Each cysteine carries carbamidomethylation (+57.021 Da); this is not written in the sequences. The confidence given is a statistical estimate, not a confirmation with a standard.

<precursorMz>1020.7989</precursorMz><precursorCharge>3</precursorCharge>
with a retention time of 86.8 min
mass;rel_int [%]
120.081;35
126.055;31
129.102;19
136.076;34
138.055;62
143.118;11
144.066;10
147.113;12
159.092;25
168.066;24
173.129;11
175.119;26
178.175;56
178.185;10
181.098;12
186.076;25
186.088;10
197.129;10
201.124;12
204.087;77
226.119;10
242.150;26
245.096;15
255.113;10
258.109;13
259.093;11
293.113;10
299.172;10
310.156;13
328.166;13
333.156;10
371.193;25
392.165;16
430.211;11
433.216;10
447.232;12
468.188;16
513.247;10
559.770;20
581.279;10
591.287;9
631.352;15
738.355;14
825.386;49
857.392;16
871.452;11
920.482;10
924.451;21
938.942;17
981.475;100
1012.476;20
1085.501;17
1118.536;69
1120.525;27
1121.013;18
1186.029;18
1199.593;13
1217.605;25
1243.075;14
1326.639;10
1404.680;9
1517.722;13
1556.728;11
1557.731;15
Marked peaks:
175.12	y1+
433.22	y4+
591.29	y6+
738.36	y7+
825.39	y8+
924.45	y9+
981.48	y10+
1118.54	y11+
559.77	y11++
1217.61	y12+
1517.72	y15+
938.94	y20++
1012.48	y21++
1186.03	y24++
245.10	b2+
392.17	b3+
1199.59	y12-H2O+
181.10	b2-CH4SO+
328.17	b3-CH4SO+
513.25	b5-CH4SO+
186.09	internal GQ
242.15	internal QL
299.17	internal GQL
333.16	internal FGQ
430.21	internal PFGQ
120.08	immonium F
159.09	immonium W
What it could be:
  M(+15.99)PFGQLMSEFGGSGTGGWVHGVSFSASGNR: very strong
Molecular formula: C133H194N38O42S2; Monoisotopic mass: 3059.3654 Da; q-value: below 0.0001; Neutral mass: 3059.375 Da

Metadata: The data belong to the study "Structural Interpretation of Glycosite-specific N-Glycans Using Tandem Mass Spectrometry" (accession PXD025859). Experimental condition: organism: Mus musculus; material: brain; treatment: untreated; extract: MAX glycopeptide enrichment. Peptides were produced with trypsin as the protease. Mass spectrometer Orbitrap Fusion Lumos, fragmentation HCD.